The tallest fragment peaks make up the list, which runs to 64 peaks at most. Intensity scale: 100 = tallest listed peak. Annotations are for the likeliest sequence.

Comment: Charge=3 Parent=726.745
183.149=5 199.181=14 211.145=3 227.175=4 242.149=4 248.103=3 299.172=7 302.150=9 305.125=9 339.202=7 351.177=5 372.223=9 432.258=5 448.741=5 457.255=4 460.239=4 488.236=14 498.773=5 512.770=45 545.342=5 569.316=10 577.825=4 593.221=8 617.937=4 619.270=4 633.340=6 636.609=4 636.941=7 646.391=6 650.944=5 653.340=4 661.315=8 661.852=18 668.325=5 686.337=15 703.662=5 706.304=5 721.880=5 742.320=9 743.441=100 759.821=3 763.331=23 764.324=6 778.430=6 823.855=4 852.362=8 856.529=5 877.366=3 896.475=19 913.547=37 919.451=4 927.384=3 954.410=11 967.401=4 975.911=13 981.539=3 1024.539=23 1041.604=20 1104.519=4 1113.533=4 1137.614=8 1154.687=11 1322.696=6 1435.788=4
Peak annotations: y4+ = 432.258; y5+ = 545.342; y6+ = 646.391; y7+ = 743.441; y7++ = 372.223; y8+ = 856.529; y9+ = 913.547; y10+ = 1041.604; y11+ = 1154.687; b3+ = 351.177; b4+ = 488.236; b6+ = 686.337; b8+ = 896.475; b8++ = 448.741; b9+ = 1024.539; b9++ = 512.770; b10+ = 1137.614; b10++ = 569.316; b11++ = 633.340; b12+ = 1322.696; b12++ = 661.852; b13+ = 1435.788; y3-NH3+ = 302.150; b6-H2O+ = 668.325; b12-NH3++ = 653.340; a4+ = 460.239; internal-PI-CO = 183.149; internal-IL-CO = 199.181; internal-PI = 211.145; internal-IL = 227.175; internal-IQ = 242.149; internal-IQG = 299.172; internal-PIQ = 339.202
Suggested sequence: (carb)-GIHHPTPIQIQGIPTILSGR (confidence 99%)
Chemical formula: C97H160N30O27; Calculated monoisotopic mass: 2177.2069 Da; Matched intensity: 70%; Protein: Probable ATP-dependent RNA helicase DDX41 (DDX41, Q9UJV9); Position in protein: 200-219; Species: Homo sapiens; Observed mass: 2177.213 Da; Order not shown by the fragments: G1-H3, P5-T6, P7-I8, L17-R20

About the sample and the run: Organism of origin: Homo sapiens. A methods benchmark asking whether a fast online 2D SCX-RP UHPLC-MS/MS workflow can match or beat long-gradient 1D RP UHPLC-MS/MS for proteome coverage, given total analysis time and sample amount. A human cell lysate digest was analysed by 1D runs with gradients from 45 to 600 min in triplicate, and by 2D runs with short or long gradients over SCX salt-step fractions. Recorded for this sample: run type: fraction series; material: cell lysate tryptic digest; method: 2D SCX-RP UHPLC-MS/MS, short gradients; fraction: SCX 500 mM salt step. Digestion: trypsin. The peptide ions were fragmented by HCD.